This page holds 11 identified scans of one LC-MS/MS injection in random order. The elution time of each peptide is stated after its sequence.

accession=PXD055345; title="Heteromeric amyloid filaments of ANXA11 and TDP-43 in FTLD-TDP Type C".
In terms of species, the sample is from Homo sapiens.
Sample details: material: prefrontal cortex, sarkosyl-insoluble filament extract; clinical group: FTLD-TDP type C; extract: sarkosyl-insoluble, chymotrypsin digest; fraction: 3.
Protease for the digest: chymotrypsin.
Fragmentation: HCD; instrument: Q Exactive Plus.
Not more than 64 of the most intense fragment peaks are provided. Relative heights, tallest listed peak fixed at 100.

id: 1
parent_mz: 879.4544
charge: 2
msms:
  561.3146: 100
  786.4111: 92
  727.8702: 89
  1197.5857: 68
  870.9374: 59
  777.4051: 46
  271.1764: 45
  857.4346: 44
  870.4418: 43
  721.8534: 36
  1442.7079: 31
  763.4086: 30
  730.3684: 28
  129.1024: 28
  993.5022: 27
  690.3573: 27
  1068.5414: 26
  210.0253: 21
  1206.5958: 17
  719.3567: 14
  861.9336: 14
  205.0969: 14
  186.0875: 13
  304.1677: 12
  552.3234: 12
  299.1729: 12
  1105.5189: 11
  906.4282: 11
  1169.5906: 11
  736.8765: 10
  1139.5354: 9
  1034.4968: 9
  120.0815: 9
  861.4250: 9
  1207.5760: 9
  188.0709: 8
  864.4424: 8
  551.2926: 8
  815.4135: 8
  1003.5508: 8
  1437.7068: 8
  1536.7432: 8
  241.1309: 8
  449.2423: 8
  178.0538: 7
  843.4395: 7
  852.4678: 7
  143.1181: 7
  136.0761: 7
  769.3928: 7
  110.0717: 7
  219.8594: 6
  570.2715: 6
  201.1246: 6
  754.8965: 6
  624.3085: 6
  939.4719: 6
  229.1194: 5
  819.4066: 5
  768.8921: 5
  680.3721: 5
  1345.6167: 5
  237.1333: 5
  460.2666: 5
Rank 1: AGGIPRTAQSEETRVW
Probability: 0.99
Identified fragments: y1 = 205.0969; y2 = 304.1677; y3 = 460.2666; y4 = 561.3146; y5 = 690.3573; y6 = 819.4066; y7 = 906.4282; y8 = 1034.4968; y9 = 1105.5189; y12++ = 730.3684; y14++ = 815.4135; b3 = 186.0875; b4 = 299.1729; b6 = 552.3234; b9 = 852.4678; b11 = 1068.5414; b12 = 1197.5857; b14++ = 727.8702; b15++ = 777.4051; y12-NH3 = 1442.7079; y12-NH3++ = 721.8534; b14-NH3 = 1437.7068; b14-NH3++ = 719.3567; b15-NH3++ = 768.8921; a4 = 271.1764; a12 = 1169.5906; parent-H2O++ = 870.4418; parent-NH3++ = 870.9374; b15-NH3++ 13C = 769.3928
Elution time: 70.6 minutes

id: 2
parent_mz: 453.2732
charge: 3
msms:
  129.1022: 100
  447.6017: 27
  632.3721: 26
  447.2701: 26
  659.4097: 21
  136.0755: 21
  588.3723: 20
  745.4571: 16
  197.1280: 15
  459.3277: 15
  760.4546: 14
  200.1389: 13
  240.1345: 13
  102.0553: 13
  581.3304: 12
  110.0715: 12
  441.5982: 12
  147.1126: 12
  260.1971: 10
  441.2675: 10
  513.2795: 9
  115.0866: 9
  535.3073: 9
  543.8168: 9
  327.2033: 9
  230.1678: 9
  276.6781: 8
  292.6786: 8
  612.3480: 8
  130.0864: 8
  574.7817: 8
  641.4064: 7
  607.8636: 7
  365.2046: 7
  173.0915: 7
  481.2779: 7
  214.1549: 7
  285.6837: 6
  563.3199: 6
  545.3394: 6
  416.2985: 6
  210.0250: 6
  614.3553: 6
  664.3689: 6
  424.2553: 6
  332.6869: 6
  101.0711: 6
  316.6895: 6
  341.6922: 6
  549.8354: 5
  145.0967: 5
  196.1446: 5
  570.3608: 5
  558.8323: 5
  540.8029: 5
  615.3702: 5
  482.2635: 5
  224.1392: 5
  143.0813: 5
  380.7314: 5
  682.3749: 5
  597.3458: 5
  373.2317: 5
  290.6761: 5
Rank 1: QLEKVTAEAKIK
Probability: 0.99
Identified fragments: y1 = 147.1126; y2 = 260.1971; y4 = 459.3277; y4++ = 230.1678; y5 = 588.3723; y6 = 659.4097; y7 = 760.4546; y7++ = 380.7314; y10++ = 558.8323; y11++ = 615.3702; y1-H2O = 129.1022; y1-NH3 = 130.0864; y5-H2O = 570.3608; y5-H2O++ = 285.6837; y10-H2O++ = 549.8354; b2-H2O = 224.1392; b4-H2O = 481.2779; b4-NH3 = 482.2635; b5-NH3 = 581.3304; b5-H2O++ = 290.6761; b6-NH3 = 682.3749; b6-NH3++ = 341.6922; b10-H2O++ = 540.8029; b11-H2O++ = 597.3458; a1 = 101.0711; a2 = 214.1549; parent-H2O+++ = 447.2701; parent-NH3+++ = 447.6017; E immonium = 102.0553
Elution time: 27.9 minutes

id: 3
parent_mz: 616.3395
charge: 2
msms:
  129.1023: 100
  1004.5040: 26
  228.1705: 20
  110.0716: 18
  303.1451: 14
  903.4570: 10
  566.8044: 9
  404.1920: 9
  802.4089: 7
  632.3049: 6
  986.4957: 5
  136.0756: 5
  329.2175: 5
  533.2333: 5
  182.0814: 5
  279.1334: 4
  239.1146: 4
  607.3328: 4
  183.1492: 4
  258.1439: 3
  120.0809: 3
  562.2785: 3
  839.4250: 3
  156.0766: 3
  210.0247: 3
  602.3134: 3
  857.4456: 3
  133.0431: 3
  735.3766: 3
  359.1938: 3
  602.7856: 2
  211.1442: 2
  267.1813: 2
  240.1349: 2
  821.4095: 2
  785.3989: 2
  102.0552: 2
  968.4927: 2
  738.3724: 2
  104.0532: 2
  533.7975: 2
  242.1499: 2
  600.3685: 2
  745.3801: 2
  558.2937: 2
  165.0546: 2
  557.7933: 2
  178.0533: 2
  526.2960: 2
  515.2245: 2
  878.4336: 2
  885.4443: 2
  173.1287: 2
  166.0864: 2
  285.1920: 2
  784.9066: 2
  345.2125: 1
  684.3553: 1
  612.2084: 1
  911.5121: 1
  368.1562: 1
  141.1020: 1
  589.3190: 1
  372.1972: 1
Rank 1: VKTTGIVETHF
Probability: 0.99
Identified fragments: y1 = 166.0864; y2 = 303.1451; y3 = 404.1920; y4 = 533.2333; y5 = 632.3049; y6 = 745.3801; y7 = 802.4089; y8 = 903.4570; y9 = 1004.5040; y10++ = 566.8044; b2 = 228.1705; b3 = 329.2175; b6 = 600.3685; b10++ = 533.7975; y4-H2O = 515.2245; y8-H2O = 885.4443; y9-H2O = 986.4957; y10-H2O++ = 557.7933; y10-NH3++ = 558.2937; b2-NH3 = 211.1442; b9-H2O = 911.5121; parent-H2O++ = 607.3328; int. TH = 239.1146; int. ETH = 368.1562; E immonium = 102.0552; H immonium = 110.0716; F immonium = 120.0809
Elution time: 51.1 minutes

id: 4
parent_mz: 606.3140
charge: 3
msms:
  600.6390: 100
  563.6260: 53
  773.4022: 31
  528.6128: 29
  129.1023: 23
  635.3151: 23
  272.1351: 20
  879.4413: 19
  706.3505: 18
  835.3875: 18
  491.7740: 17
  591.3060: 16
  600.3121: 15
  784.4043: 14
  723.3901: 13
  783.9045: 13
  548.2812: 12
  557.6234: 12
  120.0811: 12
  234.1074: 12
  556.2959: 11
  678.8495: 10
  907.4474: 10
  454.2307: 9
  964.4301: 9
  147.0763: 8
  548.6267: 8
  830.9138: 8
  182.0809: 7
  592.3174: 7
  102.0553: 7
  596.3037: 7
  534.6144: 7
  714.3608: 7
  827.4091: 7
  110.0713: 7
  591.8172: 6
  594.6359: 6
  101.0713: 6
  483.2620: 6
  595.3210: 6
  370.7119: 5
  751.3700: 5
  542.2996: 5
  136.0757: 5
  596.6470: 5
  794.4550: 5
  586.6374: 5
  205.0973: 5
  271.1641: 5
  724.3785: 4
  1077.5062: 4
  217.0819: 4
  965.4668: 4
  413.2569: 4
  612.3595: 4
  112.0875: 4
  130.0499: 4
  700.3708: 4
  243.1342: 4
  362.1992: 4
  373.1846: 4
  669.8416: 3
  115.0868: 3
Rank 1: RDLRAQLEEASSARSQ
Probability: 0.99
Identified fragments: y1 = 147.0763; y2 = 234.1074; y5 = 548.2812; y6 = 635.3151; y7 = 706.3505; y8 = 835.3875; y9 = 964.4301; y10 = 1077.5062; y14++ = 773.4022; y15++ = 830.9138; b2 = 272.1351; b4++ = 271.1641; b5 = 612.3595; b6++ = 370.7119; b8++ = 491.7740; b9++ = 556.2959; b10++ = 591.8172; b12++ = 678.8495; b13++ = 714.3608; y1-NH3 = 130.0499; y2-NH3 = 217.0819; y3-NH3 = 373.1846; b5-NH3 = 595.3210; b6-NH3 = 723.3901; b6-NH3++ = 362.1992; b8-NH3++ = 483.2620; b12-H2O++ = 669.8416; b14-NH3++ = 783.9045; b15-NH3++ = 827.4091; parent-H2O+++ = 600.3121; parent-NH3+++ = 600.6390; int. LE = 243.1342; Q immonium = 101.0713; E immonium = 102.0553; R-NH3 immonium = 112.0875; b10++ 13C = 592.3174; b14-NH3++ 13C = 784.4043
Elution time: 42.7 minutes

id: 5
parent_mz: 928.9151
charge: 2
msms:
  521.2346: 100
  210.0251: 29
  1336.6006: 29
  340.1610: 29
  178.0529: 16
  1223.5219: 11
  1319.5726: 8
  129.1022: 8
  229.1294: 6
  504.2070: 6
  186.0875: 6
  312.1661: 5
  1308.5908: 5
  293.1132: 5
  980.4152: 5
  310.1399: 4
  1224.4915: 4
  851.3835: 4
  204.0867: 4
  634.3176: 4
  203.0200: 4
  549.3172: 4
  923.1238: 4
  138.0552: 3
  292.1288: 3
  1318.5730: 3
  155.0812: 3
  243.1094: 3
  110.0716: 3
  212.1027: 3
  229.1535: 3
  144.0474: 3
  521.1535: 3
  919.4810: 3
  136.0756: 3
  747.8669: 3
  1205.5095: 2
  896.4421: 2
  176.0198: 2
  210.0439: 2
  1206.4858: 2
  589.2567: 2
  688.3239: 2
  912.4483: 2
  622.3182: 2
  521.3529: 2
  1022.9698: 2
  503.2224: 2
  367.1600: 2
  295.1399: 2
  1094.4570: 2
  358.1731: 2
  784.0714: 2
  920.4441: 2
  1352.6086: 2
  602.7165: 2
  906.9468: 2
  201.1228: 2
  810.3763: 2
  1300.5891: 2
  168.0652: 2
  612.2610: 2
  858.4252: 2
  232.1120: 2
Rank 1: KSGNSDVYENEIPGGQY
Probability: 0.99
Identified fragments: y2 = 310.1399; y3 = 367.1600; y5 = 521.2346; y6 = 634.3176; b6 = 589.2567; b7 = 688.3239; b8 = 851.3835; b11 = 1223.5219; b11++ = 612.2610; b12 = 1336.6006; y2-H2O = 292.1288; y2-NH3 = 293.1132; y5-NH3 = 504.2070; b11-H2O = 1205.5095; b11-NH3 = 1206.4858; b12-NH3 = 1319.5726; int. PG = 155.0812; int. GQ = 186.0875; int. PGG = 212.1027; int. GGQ = 243.1094; int. PGGQ = 340.1610; Y immonium = 136.0756
Elution time: 58.5 minutes

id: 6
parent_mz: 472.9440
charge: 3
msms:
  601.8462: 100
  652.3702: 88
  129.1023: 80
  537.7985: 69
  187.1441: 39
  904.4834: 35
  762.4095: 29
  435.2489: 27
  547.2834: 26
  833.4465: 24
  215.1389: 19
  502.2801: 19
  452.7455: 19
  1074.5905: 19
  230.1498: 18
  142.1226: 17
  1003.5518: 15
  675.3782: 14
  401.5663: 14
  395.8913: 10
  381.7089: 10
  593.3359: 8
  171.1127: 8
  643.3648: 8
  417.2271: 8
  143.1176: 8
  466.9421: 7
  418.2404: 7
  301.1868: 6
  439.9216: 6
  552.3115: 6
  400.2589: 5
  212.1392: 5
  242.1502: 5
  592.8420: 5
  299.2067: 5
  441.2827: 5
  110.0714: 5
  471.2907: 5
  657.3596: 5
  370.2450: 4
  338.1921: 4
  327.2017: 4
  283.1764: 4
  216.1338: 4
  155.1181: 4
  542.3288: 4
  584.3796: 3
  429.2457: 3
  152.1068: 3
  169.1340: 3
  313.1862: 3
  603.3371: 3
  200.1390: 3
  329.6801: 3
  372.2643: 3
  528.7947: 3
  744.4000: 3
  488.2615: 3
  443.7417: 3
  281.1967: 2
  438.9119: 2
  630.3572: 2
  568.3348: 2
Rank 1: ITKAVAASKERSGV
Probability: 0.99
Identified fragments: y4 = 418.2404; y5 = 547.2834; y6 = 675.3782; y6++ = 338.1921; y7 = 762.4095; y7++ = 381.7089; y8 = 833.4465; y8++ = 417.2271; y9 = 904.4834; y9++ = 452.7455; y10 = 1003.5518; y10++ = 502.2801; y11 = 1074.5905; y11++ = 537.7985; y12++ = 601.8462; y12+++ = 401.5663; y13++ = 652.3702; y13+++ = 435.2489; b2 = 215.1389; b6 = 584.3796; y6-NH3++ = 329.6801; y7-H2O = 744.4000; y9-H2O++ = 443.7417; y11-H2O++ = 528.7947; y12-H2O++ = 592.8420; y12-NH3++ = 593.3359; y13-H2O++ = 643.3648; a2 = 187.1441; parent-H2O+++ = 466.9421; int. AV-CO = 143.1176; int. AV = 171.1127; int. KA = 200.1390; int. TK-H2O = 212.1392; int. SK = 216.1338; int. TK = 230.1498; int. AVA = 242.1502; int. TKA-H2O = 283.1764; int. KAV = 299.2067; int. TKA = 301.1868; int. AVAA = 313.1862; int. KAVA = 370.2450
Elution time: 14.2 minutes

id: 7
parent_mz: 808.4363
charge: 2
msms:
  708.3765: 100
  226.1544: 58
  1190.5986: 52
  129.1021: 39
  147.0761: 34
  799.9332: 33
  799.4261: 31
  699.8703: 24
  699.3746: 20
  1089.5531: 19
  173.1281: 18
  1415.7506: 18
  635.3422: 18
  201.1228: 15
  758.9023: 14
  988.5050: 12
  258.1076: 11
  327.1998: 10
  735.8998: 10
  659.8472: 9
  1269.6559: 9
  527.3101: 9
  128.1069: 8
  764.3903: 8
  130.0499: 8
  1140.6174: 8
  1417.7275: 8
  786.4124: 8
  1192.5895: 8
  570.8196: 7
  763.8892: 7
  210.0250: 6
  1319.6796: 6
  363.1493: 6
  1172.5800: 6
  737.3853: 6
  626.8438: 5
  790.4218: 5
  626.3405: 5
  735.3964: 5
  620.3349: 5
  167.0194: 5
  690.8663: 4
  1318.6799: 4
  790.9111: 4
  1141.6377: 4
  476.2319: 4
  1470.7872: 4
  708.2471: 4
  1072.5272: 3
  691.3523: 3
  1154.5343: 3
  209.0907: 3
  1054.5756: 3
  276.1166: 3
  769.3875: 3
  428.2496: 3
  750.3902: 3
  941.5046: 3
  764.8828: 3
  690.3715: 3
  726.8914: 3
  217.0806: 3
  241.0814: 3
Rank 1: VTPKTTGARVELSEQ
Probability: 0.99
Identified fragments: y1 = 147.0761; y2 = 276.1166; y3 = 363.1493; y4 = 476.2319; y9 = 988.5050; y10 = 1089.5531; y11 = 1190.5986; y12 = 1318.6799; y12++ = 659.8472; y13 = 1415.7506; y13++ = 708.3765; y14++ = 758.9023; b2 = 201.1228; b5 = 527.3101; b11 = 1140.6174; b11++ = 570.8196; b14++ = 735.3964; y1-NH3 = 130.0499; y2-H2O = 258.1076; y10-NH3 = 1072.5272; y11-H2O = 1172.5800; y13-H2O++ = 699.3746; y13-NH3++ = 699.8703; y14-NH3++ = 750.3902; b14-NH3++ = 726.8914; a2 = 173.1281; parent-H2O++ = 799.4261; parent-NH3++ = 799.9332; int. SE = 217.0806; int. PK = 226.1544; int. TPK = 327.1998; int. TPKT = 428.2496; y12 13C = 1319.6796
Elution time: 32.1 minutes

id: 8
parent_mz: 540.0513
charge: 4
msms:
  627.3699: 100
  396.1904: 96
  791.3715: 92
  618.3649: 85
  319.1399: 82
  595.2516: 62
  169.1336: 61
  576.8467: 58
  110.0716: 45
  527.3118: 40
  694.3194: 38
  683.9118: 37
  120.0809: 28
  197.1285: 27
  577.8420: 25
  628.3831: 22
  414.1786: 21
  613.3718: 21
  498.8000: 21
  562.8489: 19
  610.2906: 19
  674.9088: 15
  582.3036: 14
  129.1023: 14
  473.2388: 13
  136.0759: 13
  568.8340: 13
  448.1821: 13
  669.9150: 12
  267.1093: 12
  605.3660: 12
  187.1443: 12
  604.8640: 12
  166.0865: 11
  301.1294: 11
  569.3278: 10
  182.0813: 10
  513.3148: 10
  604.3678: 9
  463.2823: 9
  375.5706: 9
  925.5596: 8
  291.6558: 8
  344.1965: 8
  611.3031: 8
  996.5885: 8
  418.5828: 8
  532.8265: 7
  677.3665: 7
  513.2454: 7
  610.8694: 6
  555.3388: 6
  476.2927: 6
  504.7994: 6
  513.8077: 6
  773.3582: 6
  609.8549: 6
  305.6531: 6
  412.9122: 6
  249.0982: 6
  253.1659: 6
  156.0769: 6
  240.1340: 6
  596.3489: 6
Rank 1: IRAKKDNVAGVTLPVFEHY
Probability: 0.99
Identified fragments: y1 = 182.0813; y2 = 319.1399; y3 = 448.1821; y4 = 595.2516; y5 = 694.3194; y6 = 791.3715; y6++ = 396.1904; b8 = 925.5596; b8++ = 463.2823; b9 = 996.5885; b9++ = 498.8000; b10++ = 527.3118; b11++ = 576.8467; b12++ = 627.3699; b12+++ = 418.5828; b13++ = 683.9118; y2-H2O = 301.1294; y6-H2O = 773.3582; b2-NH3 = 253.1659; b12-H2O++ = 618.3649; b13-H2O++ = 674.9088; int. PV-CO = 169.1336; int. PV = 197.1285; int. EH-H2O = 249.0982; int. EH = 267.1093; int. PVF = 344.1965; int. FEH = 414.1786; int. PVFE = 473.2388; int. VFEH = 513.2454; H immonium = 110.0716; F immonium = 120.0809; Y immonium = 136.0759
Elution time: 79.3 minutes

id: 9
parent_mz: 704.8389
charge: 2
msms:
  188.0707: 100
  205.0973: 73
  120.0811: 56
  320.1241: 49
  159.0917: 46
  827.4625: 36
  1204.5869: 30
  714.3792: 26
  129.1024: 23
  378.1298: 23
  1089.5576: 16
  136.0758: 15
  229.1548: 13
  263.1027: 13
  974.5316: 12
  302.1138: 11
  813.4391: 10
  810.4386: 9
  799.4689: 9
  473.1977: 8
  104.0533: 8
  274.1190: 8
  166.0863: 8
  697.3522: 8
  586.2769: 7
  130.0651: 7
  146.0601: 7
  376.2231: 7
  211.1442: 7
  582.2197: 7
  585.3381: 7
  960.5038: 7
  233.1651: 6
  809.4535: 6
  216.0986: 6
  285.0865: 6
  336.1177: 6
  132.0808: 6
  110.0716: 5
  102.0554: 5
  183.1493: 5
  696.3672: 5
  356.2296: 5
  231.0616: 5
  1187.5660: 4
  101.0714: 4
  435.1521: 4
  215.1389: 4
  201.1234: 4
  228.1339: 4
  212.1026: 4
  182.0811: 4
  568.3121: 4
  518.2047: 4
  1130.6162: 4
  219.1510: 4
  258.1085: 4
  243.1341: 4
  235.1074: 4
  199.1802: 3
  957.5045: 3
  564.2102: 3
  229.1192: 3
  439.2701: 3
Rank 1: KLNTQEIFDDW
Probability: 0.99
Identified fragments: y1 = 205.0973; y2 = 320.1241; y3 = 435.1521; y4 = 582.2197; b3 = 356.2296; b5 = 585.3381; b6 = 714.3792; b7 = 827.4625; b8 = 974.5316; b9 = 1089.5576; b10 = 1204.5869; y2-H2O = 302.1138; y4-H2O = 564.2102; b4-H2O = 439.2701; b5-NH3 = 568.3121; b6-H2O = 696.3672; b6-NH3 = 697.3522; b7-H2O = 809.4535; b7-NH3 = 810.4386; b8-NH3 = 957.5045; b10-NH3 = 1187.5660; a7 = 799.4689; int. EI-CO = 215.1389; int. NT = 216.0986; int. LN = 228.1339; int. DD = 231.0616; int. FD-CO = 235.1074; int. EI = 243.1341; int. QE = 258.1085; int. FD = 263.1027; int. FDD = 378.1298; int. NTQE = 473.1977; Q immonium = 101.0714; E immonium = 102.0554; F immonium = 120.0811; W immonium = 159.0917
Elution time: 93.9 minutes

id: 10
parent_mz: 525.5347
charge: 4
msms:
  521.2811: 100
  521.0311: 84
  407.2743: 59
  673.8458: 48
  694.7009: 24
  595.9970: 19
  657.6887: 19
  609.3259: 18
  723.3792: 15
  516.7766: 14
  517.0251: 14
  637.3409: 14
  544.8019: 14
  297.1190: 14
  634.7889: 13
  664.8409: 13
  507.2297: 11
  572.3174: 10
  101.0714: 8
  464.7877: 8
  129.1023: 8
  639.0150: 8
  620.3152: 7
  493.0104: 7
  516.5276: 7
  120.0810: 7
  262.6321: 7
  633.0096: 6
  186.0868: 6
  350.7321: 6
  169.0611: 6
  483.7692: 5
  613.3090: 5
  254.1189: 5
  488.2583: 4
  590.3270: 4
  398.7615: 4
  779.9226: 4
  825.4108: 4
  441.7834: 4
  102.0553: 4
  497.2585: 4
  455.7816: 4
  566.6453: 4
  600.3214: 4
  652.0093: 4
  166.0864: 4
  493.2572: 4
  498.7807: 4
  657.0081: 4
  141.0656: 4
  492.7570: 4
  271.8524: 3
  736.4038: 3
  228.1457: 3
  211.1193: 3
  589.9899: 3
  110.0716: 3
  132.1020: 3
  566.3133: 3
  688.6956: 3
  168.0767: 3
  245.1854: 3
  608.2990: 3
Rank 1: QGQARLVEEC(+57.02)N(+0.98)GRRAKLL
Probability: 0.99
Identified fragments: y1 = 132.1020; y2 = 245.1854; y7++ = 407.2743; y7+++ = 271.8524; y8++ = 464.7877; y9++ = 544.8019; y10++ = 609.3259; y11++ = 673.8458; y12++ = 723.3792; y13++ = 779.9226; y14+++ = 572.3174; y15+++ = 595.9970; y17+++ = 657.6887; b2 = 186.0868; y7-NH3++ = 398.7615; y10-H2O++ = 600.3214; y11-H2O++ = 664.8409; b2-H2O = 168.0767; b2-NH3 = 169.0611; b3-NH3 = 297.1190; b5-NH3++ = 262.6321; b6-NH3 = 637.3409; b7-NH3 = 736.4038; b9-H2O++ = 497.2585; b11-H2O++ = 634.7889; a1 = 101.0714; parent-H2O++++ = 521.0311; parent-NH3++++ = 521.2811; int. AR = 228.1457; E immonium = 102.0553
Elution time: 48.5 minutes

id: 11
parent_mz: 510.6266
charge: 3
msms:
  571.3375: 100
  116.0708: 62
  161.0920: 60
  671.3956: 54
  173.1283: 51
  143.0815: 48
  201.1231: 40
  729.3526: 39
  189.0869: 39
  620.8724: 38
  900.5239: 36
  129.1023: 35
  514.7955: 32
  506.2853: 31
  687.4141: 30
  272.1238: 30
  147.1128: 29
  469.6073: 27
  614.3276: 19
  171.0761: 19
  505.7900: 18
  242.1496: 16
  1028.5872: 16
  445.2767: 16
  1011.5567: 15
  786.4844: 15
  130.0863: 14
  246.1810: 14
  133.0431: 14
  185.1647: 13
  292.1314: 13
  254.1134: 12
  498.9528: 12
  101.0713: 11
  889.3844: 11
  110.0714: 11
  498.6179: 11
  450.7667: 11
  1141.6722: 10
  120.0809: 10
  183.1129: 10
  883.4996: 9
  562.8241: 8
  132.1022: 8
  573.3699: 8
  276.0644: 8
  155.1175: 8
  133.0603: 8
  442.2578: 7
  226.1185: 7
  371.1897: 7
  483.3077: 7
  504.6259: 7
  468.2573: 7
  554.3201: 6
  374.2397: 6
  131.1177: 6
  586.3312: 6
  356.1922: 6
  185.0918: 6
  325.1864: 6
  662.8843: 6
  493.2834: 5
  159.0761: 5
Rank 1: STTVIQNVNKAQVK
Probability: 0.99
Identified fragments: y1 = 147.1128; y2 = 246.1810; y3 = 374.2397; y4 = 445.2767; y5 = 573.3699; y6 = 687.4141; y7 = 786.4844; y8 = 900.5239; y8++ = 450.7667; y9 = 1028.5872; y9++ = 514.7955; y10 = 1141.6722; y10++ = 571.3375; y11++ = 620.8724; y12++ = 671.3956; b2 = 189.0869; y1-H2O = 129.1023; y1-NH3 = 130.0863; y8-NH3 = 883.4996; y8-NH3++ = 442.2578; y9-NH3 = 1011.5567; y9-NH3++ = 506.2853; y10-NH3++ = 562.8241; y12-NH3++ = 662.8843; b2-H2O = 171.0761; b3-H2O = 272.1238; b4-H2O = 371.1897; a2 = 161.0920; parent-H2O+++ = 504.6259; int. TV-CO = 173.1283; int. TV-H2O = 183.1129; int. TV = 201.1231; int. IQ = 242.1496; int. IQN = 356.1922; Q immonium = 101.0713
Elution time: 32.7 minutes